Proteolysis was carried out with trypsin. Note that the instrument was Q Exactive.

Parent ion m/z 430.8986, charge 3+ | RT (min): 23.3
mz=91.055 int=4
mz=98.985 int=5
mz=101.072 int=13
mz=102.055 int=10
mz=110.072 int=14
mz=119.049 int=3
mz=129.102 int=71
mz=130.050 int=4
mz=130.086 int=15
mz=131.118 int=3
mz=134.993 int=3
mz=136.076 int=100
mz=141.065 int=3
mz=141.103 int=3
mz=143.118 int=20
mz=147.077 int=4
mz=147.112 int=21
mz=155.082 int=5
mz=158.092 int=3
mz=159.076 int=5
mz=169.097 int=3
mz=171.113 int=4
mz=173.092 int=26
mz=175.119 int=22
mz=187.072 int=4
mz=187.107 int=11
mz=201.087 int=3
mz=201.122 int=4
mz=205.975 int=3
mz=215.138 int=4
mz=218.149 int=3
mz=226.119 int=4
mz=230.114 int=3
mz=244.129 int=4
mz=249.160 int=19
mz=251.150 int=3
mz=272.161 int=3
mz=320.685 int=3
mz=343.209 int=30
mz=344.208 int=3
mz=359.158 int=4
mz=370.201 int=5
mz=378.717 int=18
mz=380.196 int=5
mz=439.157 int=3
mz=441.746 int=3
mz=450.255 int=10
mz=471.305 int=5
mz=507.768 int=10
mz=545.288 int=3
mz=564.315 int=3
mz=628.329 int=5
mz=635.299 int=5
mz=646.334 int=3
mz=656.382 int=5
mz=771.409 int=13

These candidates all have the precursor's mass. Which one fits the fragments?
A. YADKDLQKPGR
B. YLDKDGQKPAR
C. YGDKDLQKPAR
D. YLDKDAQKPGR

Option B. Count of matched b and y ions: 2 for A, 9 for B, 4 for C and 7 for D.

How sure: 99%
Fragment annotation: 101.072: imm. Q, 136.076: imm. Y, 141.103: PA-CO internal, 158.092: y1-NH3, 169.097: PA internal, 175.119: y1, 244.129: DK internal, 249.160: a2, 343.209: y3, 359.158: DKD internal, 441.746: y8-NH3++, 450.255: y8++, 471.305: y4, 507.768: y9++, 564.315: y10++, 635.299: b5, 656.382: y6, 771.409: y7